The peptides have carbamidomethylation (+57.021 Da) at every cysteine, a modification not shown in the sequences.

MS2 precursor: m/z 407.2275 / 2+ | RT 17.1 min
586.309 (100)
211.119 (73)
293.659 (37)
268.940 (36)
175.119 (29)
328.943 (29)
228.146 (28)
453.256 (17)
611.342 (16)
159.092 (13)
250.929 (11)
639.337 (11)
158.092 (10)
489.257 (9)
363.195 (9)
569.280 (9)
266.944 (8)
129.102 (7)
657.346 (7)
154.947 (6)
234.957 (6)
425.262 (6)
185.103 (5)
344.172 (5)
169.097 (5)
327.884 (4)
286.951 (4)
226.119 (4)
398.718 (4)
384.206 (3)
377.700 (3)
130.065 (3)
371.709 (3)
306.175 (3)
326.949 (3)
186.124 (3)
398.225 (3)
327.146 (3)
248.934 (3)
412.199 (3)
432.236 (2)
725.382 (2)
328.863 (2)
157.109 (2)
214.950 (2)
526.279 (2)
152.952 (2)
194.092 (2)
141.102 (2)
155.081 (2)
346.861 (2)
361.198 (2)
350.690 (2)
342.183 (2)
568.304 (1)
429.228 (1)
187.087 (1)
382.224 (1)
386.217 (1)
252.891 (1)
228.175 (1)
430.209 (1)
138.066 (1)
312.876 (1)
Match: ARPGAWR 99%
Formula: C36H56N14O8; Calculated monoisotopic mass: 812.4406 Da; Mass error: -0.1 ppm; Protein: Large ribosomal subunit protein uL29m (MRPL47, Q9HD33); Protein positions: 163-169; Observed mass: 812.440 Da
Peak assignments: 586.309 -> y5; 211.119 -> b2-NH3; 293.659 -> y5++; 175.119 -> y1; 228.146 -> b2; 453.256 -> b5; 611.342 -> a6; 159.092 -> W immonium; 639.337 -> b6; 158.092 -> y1-NH3; 489.257 -> y4; 363.195 -> y6-NH3++; 569.280 -> y5-NH3; 425.262 -> a5; 344.172 -> y2-NH3; 226.119 -> int PGA; 398.718 -> prec-NH3++; 371.709 -> y6++; 398.225 -> prec-H2O++; 412.199 -> int PGAW; 432.236 -> y3; 725.382 -> y6-NH3; 157.109 -> y1-H2O; 155.081 -> int PG; 361.198 -> y2; 382.224 -> b4

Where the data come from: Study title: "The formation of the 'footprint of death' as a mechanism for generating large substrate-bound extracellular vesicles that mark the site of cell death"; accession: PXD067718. Species: Homo sapiens. Experimental condition: strain: A431; treatment: BH3-mimetic cocktail (ABT-737 plus S63845); dose: 2.5 µM ABT-737, 0.5 µM S63845. The proteins were cleaved with trypsin. These are HCD spectra acquired on Orbitrap Eclipse.